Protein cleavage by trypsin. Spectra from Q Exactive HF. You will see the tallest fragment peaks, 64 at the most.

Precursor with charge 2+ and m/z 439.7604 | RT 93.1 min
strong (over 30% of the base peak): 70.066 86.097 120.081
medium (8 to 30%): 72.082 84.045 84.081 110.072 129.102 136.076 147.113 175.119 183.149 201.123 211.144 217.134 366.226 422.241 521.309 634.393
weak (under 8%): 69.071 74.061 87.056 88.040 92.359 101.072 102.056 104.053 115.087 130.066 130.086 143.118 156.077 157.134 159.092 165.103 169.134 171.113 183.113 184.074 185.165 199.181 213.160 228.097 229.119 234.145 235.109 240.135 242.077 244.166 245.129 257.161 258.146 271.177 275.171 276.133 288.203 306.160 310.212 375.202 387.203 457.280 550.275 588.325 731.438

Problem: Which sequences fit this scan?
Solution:
1. FPLVFQK (99%)

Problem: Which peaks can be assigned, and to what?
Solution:
70.066,imm(P)
72.082,imm(V)
84.045,imm(Q-NH3)
84.081,imm(K-NH3)
86.097,imm(L/I)
101.072,imm(Q)
120.081,imm(F)
129.102,y1-H2O
130.086,y1-NH3
147.113,y1
183.149,internal PL-CO
185.165,internal LV-CO
211.144,internal PL
213.160,internal LV
217.134,a2
245.129,b2
257.161,y2-H2O
258.146,y2-NH3
275.171,y2
276.133,internal FQ
310.212,internal PLV
366.226,y6²⁺
375.202,internal VFQ
422.241,y3
457.280,b4
521.309,y4
634.393,y5
731.438,y6

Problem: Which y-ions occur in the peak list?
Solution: y1, y2, y3, y4, y5 and y6.

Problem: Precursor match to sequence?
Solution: Theoretical m/z = 439.7604, thus error = +0.1 ppm.